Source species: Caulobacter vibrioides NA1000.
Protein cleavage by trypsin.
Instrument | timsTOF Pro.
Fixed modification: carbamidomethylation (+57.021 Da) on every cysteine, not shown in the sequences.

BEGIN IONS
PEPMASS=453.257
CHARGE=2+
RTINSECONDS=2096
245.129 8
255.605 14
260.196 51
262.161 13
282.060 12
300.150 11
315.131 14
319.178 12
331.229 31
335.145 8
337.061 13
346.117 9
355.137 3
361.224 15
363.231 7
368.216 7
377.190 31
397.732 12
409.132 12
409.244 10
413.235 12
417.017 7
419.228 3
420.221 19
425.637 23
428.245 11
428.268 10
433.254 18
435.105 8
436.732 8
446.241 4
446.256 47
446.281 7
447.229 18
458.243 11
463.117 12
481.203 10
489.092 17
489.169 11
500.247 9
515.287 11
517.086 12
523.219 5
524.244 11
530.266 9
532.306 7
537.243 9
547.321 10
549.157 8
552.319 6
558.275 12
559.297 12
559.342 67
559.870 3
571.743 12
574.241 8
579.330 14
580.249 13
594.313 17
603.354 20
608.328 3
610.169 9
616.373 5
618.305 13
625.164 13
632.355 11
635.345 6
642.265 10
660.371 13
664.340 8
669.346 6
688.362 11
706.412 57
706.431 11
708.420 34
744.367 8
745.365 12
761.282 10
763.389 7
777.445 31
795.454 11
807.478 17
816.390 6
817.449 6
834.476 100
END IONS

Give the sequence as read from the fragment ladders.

A precursor at m/z 453.257 with charge 2+ means a neutral mass of 904.499 Da.

Here is the y series, read from the C-terminus and starting from water plus a proton (19.018):
y2 260.196: +241.178 = a gap, perhaps K + L/I
y3 331.229: +71.033 = A
y4 446.256: +115.027 = D
y5 559.342: +113.086 = L/I
y6 706.412: +147.070 = F
y7 777.445: +71.033 = A
y8 834.476: +57.031 = G
Step from the final y ion to the whole peptide (MH+): 71.03 = A

Partial sequence: AGAFLDA(241.178 Da). L stands for leucine or isoleucine, which have the same mass.

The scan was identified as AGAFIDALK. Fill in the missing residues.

Gap 241.178 -> LK (241.179)
Calculated mass 904.502 Da; observed 904.499 Da.

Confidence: secure, 99%
What each peak is:
260.196 y2
331.229 y3
413.235 internal IDAL
428.245 y4-H2O
446.256 y4
559.342 y5
706.412 y6
777.445 y7
817.449 y8-NH3
834.476 y8